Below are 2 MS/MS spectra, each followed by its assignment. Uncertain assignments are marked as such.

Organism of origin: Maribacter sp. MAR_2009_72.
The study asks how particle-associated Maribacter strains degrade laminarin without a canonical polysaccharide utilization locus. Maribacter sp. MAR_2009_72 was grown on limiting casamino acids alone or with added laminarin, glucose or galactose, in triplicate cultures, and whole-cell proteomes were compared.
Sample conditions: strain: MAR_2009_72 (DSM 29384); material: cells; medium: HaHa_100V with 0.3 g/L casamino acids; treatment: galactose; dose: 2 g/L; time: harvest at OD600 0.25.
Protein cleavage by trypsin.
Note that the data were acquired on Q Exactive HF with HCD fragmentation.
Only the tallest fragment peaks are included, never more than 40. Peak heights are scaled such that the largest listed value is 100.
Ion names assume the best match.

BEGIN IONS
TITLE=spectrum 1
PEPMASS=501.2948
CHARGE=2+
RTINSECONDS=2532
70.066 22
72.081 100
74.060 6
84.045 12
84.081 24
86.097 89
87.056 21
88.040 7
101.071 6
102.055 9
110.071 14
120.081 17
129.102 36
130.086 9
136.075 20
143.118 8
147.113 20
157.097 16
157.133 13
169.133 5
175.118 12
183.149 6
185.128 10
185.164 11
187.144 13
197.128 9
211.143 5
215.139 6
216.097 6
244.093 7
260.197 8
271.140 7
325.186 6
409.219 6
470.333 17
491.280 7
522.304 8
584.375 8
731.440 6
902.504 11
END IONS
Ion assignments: [(72.081, "Imm-V"), (86.097, "Imm-L/I"), (129.102, "a2"), (84.081, "Imm-K-NH3"), (70.066, "Imm-P"), (87.056, "Imm-N"), (147.113, "y1"), (120.081, "Imm-F"), (470.333, "y4"), (157.097, "b2"), (902.504, "y8"), (130.086, "y1-NH3"), (260.197, "y2"), (584.375, "y5"), (271.140, "b3"), (183.149, "internal PI-CO"), (325.186, "internal NPI"), (731.440, "y6"), (211.143, "internal PI")]
Sequences that fit:
1) VGNFNPILK [70%]
2) VGNFNPIIK [30%]

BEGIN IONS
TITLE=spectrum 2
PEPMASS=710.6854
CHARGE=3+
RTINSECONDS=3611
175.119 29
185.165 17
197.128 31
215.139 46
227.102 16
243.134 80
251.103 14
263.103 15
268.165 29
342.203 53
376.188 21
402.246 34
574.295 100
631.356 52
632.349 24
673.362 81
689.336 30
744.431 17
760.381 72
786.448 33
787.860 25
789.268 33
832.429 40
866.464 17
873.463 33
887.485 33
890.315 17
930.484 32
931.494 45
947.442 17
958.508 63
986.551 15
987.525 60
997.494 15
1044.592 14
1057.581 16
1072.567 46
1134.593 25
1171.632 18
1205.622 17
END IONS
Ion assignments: [(574.295, "y5"), (673.362, "y6"), (243.134, "b2"), (342.203, "b3"), (215.139, "a2"), (402.246, "y3"), (786.448, "y7"), (175.119, "y1"), (787.860, "y14++")]
Sequences that fit:
1) LEVITPEENM(+15.99)GDIVGDLNR [50%]
2) IEVITPEENM(+15.99)GDIVGDLNR [50%]